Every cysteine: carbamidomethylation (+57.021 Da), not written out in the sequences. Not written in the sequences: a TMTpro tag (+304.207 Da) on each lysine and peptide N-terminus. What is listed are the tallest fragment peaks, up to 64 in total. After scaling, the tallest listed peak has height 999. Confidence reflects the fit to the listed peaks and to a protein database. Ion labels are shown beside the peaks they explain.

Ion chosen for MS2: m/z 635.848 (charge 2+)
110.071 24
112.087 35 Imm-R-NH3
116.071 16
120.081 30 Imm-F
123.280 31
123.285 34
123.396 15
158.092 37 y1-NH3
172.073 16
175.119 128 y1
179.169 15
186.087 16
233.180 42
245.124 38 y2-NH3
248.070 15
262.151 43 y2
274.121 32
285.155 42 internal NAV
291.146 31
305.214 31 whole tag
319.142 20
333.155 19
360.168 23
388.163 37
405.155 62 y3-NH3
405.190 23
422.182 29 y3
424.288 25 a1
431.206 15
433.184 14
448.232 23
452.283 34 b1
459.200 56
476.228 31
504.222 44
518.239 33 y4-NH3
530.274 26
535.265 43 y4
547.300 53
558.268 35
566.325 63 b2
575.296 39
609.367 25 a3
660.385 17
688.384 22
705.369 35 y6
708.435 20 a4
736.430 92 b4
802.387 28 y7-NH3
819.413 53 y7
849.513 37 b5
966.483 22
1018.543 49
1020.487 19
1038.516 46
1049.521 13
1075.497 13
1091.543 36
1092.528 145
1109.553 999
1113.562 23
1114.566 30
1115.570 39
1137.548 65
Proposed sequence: FNAVLCSR (0.99)
PTMs: only the fixed ones
Elemental formula: C49[13C]7H92N14[15N]2O15S
Intensity explained: 30%
Backbone bonds with an ion: 6 of 7
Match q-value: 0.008
Protein match: Annexin A11 (ANXA11, P50995)
Residues: 379-386
Organism: Homo sapiens
Precursor neutral mass: 1269.681 Da
Residues the ladder does not order: A3-V4

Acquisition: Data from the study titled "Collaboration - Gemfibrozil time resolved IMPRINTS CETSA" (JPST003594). The sample originates from Homo sapiens. Sample details: strain: PC3; fraction: 17. Digestion: trypsin. Fragmentation by HCD; spectra measured on Q Exactive.